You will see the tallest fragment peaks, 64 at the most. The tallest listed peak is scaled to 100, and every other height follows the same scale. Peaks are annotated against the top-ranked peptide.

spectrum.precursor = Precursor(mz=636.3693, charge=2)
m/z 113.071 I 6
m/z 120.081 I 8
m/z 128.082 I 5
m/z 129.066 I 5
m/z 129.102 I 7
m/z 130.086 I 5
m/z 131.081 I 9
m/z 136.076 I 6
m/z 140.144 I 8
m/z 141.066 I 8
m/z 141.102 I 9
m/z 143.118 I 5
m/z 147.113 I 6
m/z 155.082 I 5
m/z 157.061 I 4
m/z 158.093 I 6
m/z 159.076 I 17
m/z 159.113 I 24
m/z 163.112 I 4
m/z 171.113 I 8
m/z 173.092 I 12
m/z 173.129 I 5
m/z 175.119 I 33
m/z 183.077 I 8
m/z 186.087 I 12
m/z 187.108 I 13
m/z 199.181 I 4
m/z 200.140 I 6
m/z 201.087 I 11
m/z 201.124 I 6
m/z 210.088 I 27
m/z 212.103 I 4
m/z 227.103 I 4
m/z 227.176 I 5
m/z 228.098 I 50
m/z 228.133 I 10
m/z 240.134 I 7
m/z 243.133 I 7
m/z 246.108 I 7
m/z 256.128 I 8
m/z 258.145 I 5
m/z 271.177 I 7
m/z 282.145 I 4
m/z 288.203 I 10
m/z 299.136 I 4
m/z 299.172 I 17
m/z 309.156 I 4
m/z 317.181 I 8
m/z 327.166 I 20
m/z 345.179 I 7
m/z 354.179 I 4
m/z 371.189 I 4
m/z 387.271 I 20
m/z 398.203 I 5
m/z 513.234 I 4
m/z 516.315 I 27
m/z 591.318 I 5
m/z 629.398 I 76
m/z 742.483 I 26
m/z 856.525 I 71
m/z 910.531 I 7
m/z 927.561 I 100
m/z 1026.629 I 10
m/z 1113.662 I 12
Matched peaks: y1 (175.119), y2 (288.203), y3 (387.271), y4 (516.315), y5 (629.398), y6 (742.483), y7 (856.525), y8 (927.561), y9 (1026.629), y10 (1113.662), b2 (159.076), b3 (246.108), b4 (345.179), y1-NH3 (158.093), y2-NH3 (271.177), y8-NH3 (910.531), b2-H2O (141.066), b3-H2O (228.098), b4-H2O (327.166), b5-H2O (398.203), b6-NH3 (513.234), a2 (131.081), a4 (317.181), internal-VA-CO (143.118), internal-SV-CO (159.113), internal-VA (171.113), internal-AN (186.087), internal-SV (187.108), internal-II-CO (199.181), internal-NI-CO (200.140), internal-II (227.176), internal-NI (228.133), internal-SVA-H2O (240.134), internal-IE (243.133), internal-SVA (258.145), internal-ANI (299.172)
Peptide call: ASSVANIIEVLR (confidence 0.99)
Modified residues: none
Matched intensity: 78%
Bond coverage: 10 of 11
Precursor neutral mass: 1270.724 Da
Order not fixed by the main ion series: A1-S2

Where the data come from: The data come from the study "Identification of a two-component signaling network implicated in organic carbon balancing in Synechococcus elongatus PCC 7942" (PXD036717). Species: Synechococcus elongatus PCC 7942 = FACHB-805. The sample: strain: PCC 7942; material: cells; genotype: sucrose export strain (CscB-SPS); extract: streptavidin-enriched biotinylated proteins; comparison: NblS-APEX2 bait versus parent strain without fusion. The enzyme used for digestion was trypsin. What were the spectra measured on? Q Exactive. The peak lists were processed by MaxQuant, which moves fragments of known charge to their 1+ m/z.